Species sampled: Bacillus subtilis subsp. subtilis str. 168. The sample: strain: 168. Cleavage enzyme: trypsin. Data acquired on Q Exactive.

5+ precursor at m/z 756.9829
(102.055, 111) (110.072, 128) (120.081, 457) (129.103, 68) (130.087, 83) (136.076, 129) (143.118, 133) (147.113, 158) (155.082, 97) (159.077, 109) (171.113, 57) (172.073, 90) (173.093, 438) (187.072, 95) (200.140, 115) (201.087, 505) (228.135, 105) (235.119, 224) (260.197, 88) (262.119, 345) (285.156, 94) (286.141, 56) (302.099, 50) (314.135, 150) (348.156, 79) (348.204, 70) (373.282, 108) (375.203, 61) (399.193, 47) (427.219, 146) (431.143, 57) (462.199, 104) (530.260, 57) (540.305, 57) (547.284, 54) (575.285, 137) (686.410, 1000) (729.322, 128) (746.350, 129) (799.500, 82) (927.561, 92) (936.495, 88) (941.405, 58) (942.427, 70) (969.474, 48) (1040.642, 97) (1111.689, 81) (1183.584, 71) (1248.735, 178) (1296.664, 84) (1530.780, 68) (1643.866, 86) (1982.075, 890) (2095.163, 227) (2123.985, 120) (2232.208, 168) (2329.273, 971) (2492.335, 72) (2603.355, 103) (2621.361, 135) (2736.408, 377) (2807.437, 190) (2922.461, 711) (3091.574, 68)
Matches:
* AEFNLNGLDADEYPHLPQIEEHHAIQIPTDLLK (secure, 99%)
Molecular formula: C170H258N44O54
Precursor mass error: -0.4 ppm
Matched intensity: 92%
Bond coverage: 23 of 32
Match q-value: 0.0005
Protein match: Beta sliding clamp (dnaN, P05649)
Organism: Bacillus subtilis
Neutral mass: 3779.878 Da
Ions assigned:
(102.055, 111)(E immonium) (110.072, 128)(H immonium) (120.081, 457)(F immonium) (129.103, 68)(y1-H2O) (130.087, 83)(y1-NH3) (136.076, 129)(Y immonium) (143.118, 133)(internal GL-CO) (147.113, 158)(y1) (155.082, 97)(n/a) (159.077, 109)(internal DA-CO) (171.113, 57)(internal GL) (172.073, 90)(internal NG) (173.093, 438)(a2) (187.072, 95)(internal DA) (200.140, 115)(internal NL-CO) (201.087, 505)(b2) (228.135, 105)(internal NL) (235.119, 224)(internal PH) (260.197, 88)(y2) (262.119, 345)(internal FN) (285.156, 94)(internal LNG) (286.141, 56)(internal GLD) (302.099, 50)(internal DAD) (314.135, 150)(internal PTD) (348.156, 79)(b3) (348.204, 70)(internal PHL) (373.282, 108)(y3) (375.203, 61)(internal FNL) (399.193, 47)(n/a) (427.219, 146)(internal IPTD) (431.143, 57)(internal DADE) (462.199, 104)(b4) (530.260, 57)(n/a) (540.305, 57)(internal PTDLL) (547.284, 54)(n/a) (575.285, 137)(b5) (686.410, 1000)(y6) (729.322, 128)(b7-NH3) (746.350, 129)(b7) (799.500, 82)(y7) (927.561, 92)(y8) (936.495, 88)(y24 3+) (941.405, 58)(n/a) (942.427, 70)(n/a) (969.474, 48)(n/a) (1040.642, 97)(y9) (1111.689, 81)(n/a) (1183.584, 71)(n/a) (1248.735, 178)(y11) (1296.664, 84)(n/a) (1530.780, 68)(n/a) (1643.866, 86)(y14) (1982.075, 890)(y17) (2095.163, 227)(y18) (2123.985, 120)(n/a) (2232.208, 168)(y19) (2329.273, 971)(y20) (2492.335, 72)(y21) (2603.355, 103)(y22-H2O) (2621.361, 135)(y22) (2736.408, 377)(y23) (2807.437, 190)(y24) (2922.461, 711)(y25) (3091.574, 68)(n/a)